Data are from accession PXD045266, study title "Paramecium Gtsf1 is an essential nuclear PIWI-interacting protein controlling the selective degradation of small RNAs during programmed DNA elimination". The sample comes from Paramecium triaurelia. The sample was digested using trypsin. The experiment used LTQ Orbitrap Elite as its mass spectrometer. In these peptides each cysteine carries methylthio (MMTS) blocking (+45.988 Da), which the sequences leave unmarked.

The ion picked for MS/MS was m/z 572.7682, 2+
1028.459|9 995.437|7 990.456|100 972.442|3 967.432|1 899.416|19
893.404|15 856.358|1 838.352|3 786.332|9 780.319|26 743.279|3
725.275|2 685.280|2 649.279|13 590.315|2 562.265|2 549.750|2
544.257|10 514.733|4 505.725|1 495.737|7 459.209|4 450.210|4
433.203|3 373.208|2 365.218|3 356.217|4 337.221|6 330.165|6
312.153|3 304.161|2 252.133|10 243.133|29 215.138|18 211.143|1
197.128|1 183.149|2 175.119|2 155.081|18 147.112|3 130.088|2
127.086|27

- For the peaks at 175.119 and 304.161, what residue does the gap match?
  Taking the difference yields 129.042, in agreement with glutamate (E), residue mass 129.043.

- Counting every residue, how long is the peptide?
  10 residues long.

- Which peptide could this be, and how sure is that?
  {"GPPIMTDEER": "99%"}

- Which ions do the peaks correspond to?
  [(990.46, "y(8)"), (127.09, "a(2)"), (780.32, "y(6)"), (155.08, "b(2)"), (893.40, "y(7)"), (649.28, "y(5)"), (544.26, "y(9)^2"), (252.13, "b(3)"), (337.22, "a(4)"), (433.20, "y(3)"), (365.22, "b(4)"), (972.44, "y(8)-H2O"), (304.16, "y(2)"), (183.15, "internal-PI-CO"), (175.12, "y(1)"), (211.14, "internal-PI")]

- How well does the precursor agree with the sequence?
  The m/z should be 572.7688 in theory, so the error is -1.0 ppm.

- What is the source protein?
  Cytidyltransferase-like domain-containing protein (POCTA_138.1.T0890078, A0A8S1WFU6, Paramecium octaurelia), residues 108 to 117; it is shared, with other genes numbering 2.